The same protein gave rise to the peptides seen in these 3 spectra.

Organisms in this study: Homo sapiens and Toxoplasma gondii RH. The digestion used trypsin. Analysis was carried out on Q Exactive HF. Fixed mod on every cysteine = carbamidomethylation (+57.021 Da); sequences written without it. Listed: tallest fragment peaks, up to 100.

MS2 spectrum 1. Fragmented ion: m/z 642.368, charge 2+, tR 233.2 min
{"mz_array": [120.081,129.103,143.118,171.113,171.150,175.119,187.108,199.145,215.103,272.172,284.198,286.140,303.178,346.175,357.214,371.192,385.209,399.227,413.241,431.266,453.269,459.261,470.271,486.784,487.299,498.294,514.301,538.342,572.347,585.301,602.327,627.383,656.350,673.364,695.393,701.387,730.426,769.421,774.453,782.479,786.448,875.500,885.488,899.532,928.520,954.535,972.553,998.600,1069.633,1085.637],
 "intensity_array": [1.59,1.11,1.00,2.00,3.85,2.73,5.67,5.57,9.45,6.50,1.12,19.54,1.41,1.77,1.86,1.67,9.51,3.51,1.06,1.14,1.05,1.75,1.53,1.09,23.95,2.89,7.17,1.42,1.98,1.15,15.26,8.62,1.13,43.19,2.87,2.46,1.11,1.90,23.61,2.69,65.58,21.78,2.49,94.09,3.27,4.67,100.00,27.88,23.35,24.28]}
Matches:
#1 DVAVLLADALQR: almost certain, 99%
Fragment assignments: 175.119 y1, 303.178 y2, 487.299 y4, 602.327 y5, 673.364 y6, 786.448 y7, 899.532 y8, 998.600 y9, 1069.633 y10, 215.103 b2, 286.140 b3, 385.209 b4, 498.294 b5, 470.271 y4-NH3, 585.301 y5-NH3, 769.421 y7-NH3, 187.108 a2, 357.214 a4, 143.118 int. VA-CO, 171.113 int. VA, 284.198 int. AVL, 371.192 int. LADA, 413.241 int. LLAD
Looks chimeric with: VVLPTFILEPR/2 at m/z 642.39, with 199.145 b2, 272.172 y2, 514.301 y4, 627.383 y5, 774.453 y6, 875.500 y7, 972.553 y8, 1085.637 y9

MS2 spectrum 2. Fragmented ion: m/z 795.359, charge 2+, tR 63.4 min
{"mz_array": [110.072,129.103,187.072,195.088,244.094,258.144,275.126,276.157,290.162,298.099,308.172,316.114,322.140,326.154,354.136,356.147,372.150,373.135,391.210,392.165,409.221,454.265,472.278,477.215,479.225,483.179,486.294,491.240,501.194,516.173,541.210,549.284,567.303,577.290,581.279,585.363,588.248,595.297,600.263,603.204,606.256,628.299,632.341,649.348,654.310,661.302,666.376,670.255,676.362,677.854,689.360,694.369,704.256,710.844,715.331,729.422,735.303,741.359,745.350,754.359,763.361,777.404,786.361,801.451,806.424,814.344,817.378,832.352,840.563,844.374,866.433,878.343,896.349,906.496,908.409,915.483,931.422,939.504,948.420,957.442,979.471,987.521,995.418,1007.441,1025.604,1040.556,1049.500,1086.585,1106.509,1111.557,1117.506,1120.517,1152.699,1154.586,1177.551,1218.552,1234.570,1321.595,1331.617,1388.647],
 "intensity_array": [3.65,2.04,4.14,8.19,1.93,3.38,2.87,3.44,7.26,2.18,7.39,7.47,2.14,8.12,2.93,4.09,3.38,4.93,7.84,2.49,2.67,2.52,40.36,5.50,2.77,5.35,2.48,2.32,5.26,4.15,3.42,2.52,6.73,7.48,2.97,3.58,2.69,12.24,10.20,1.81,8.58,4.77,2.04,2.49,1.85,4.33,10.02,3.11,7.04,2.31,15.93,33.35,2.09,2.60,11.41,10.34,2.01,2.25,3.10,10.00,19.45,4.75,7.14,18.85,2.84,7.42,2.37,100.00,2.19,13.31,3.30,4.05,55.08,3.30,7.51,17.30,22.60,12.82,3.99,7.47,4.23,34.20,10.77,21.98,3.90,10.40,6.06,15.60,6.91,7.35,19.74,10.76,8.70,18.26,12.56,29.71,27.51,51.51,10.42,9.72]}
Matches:
#1 HGITWVPEECSM(+15.99)K: almost certain, 99%
Fragment assignments: 541.210 y4, 670.255 y5, 896.349 y7, 995.418 y8, 195.088 b2, 308.172 b3, 409.221 b4, 595.297 b5, 694.369 b6, 1049.500 b9, 129.103 y1-H2O, 477.215 y4-CH4SO, 606.256 y5-CH4SO, 735.303 y6-CH4SO, 832.352 y7-CH4SO, 878.343 y7-H2O, 931.422 y8-CH4SO, 1117.506 y9-CH4SO, 1218.552 y10-CH4SO, 1388.647 y12-CH4SO, 290.162 b3-H2O, 391.210 b4-H2O, 577.290 b5-H2O, 676.362 b6-H2O, 567.303 a5, 666.376 a6, 763.361 prec-CH4SO++, 786.361 prec-H2O++, 110.072 imm H

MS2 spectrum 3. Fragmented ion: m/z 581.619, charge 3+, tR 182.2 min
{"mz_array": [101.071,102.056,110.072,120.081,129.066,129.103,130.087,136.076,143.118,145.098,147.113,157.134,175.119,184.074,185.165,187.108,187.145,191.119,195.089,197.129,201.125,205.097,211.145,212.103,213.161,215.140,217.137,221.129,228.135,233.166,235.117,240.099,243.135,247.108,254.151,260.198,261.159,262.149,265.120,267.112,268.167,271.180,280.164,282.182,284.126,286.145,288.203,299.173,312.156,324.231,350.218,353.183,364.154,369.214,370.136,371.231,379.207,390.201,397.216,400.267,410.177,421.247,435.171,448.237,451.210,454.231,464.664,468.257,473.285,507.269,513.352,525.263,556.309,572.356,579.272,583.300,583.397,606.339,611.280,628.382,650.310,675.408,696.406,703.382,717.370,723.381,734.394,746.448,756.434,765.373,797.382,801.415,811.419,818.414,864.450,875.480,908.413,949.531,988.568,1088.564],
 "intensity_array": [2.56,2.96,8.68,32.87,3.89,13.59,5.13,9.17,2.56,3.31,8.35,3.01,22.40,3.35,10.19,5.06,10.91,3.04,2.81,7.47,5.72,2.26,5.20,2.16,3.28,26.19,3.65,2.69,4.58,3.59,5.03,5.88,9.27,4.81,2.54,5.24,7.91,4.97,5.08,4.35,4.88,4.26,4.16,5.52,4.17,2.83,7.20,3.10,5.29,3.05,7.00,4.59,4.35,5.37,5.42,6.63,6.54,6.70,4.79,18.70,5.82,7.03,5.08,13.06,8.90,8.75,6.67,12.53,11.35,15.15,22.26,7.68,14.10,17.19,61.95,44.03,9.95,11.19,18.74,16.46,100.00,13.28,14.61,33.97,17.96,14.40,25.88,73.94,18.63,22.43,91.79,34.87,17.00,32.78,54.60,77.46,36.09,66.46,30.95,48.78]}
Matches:
#1 AGGKELFDQFAMCIR: almost certain, 99%
Fragment assignments: 175.119 y1, 288.203 y2, 448.237 y3, 579.272 y4, 650.310 y5, 797.382 y6, 129.066 b2, 556.309 b6, 703.382 b7, 818.414 b8, 271.180 y2-NH3, 908.413 y7-NH3, 101.071 a2, 371.231 int. KEL, 390.201 int. ELF, 102.056 imm E, 120.081 imm F

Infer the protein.
Hexokinase (HXK, Q969A8, Toxoplasma gondii).

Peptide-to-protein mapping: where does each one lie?
HGITWVPEECSMK (51-63), AGGKELFDQFAMCIR (129-143), DVAVLLADALQR (203-214).

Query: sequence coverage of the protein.
Out of 468 residues, 40; that is 9%.